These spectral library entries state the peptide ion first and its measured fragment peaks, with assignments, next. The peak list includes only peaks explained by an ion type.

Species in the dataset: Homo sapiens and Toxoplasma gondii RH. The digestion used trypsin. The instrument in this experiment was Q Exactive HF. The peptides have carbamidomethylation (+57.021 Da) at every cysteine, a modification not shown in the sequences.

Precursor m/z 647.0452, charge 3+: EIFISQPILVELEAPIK
120.081 10 immonium F
183.150 11 int(PI-28)
211.145 6 int(PI)
215.139 14 a2
233.166 9 int(IF-28)
243.135 7 b2
261.161 6 int(IF)
324.228 4 int(PIL)
342.204 4 int(LVE)
348.193 4 int(FIS)
357.250 29 y3
372.194 5 b3-18
390.203 10 b3
428.289 20 y4
485.279 6 b4-18
539.316 6 y5-18
557.329 9 y5
590.312 11 b5
670.415 34 y6
799.463 58 y7
898.535 74 y8
1011.618 100 y9
1221.755 50 y11
Posterior probability: 99%

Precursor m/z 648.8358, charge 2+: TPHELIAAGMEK
380.195 12 int(HEL)
464.217 18 y4
535.254 22 y5
549.786 53 y10^2
606.294 35 y6
719.378 33 y7
744.402 53 b7-18
832.461 82 y8
890.469 13 b9
943.485 12 y9-18
961.505 100 y9
1098.559 39 y10
Posterior probability: 99%

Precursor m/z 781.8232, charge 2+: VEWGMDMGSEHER
159.092 5 immonium W
175.119 3 y1
201.124 3 a2
441.220 6 y3
472.224 4 b4
490.175 4 int(WGMD)
570.263 3 y4
574.729 3 y10^2
657.297 6 y5
659.258 15 y11-17^2
667.771 4 y11^2
714.319 34 y6
845.359 47 y7
960.385 51 y8
1091.428 30 y9
1148.449 100 y10
1334.527 41 y11
Posterior probability: 99%

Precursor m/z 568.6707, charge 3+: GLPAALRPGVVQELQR
143.118 2 a2
175.119 3 y1
511.968 8 y14^3
545.308 3 y4
647.885 7 y11^2
656.337 3 y5-17
673.370 5 y5
683.403 48 y12^2
710.413 5 y13-17^2
718.922 100 y13^2
767.448 45 y14^2
772.431 4 y6
1025.582 20 y9
Posterior probability: 99%

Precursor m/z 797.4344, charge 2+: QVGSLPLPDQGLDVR
200.140 2 a2
228.135 2 b2
274.188 6 y2
354.176 3 b4-18
450.236 3 y8^2
467.260 2 b5-18
626.283 3 int(PDQGLD)
670.349 3 y6-17
687.382 12 y6
882.429 2 y8-17
899.457 30 y8
1092.560 8 b11
1109.597 100 y10
1222.675 7 y11
1366.734 29 y13
Posterior probability: 99%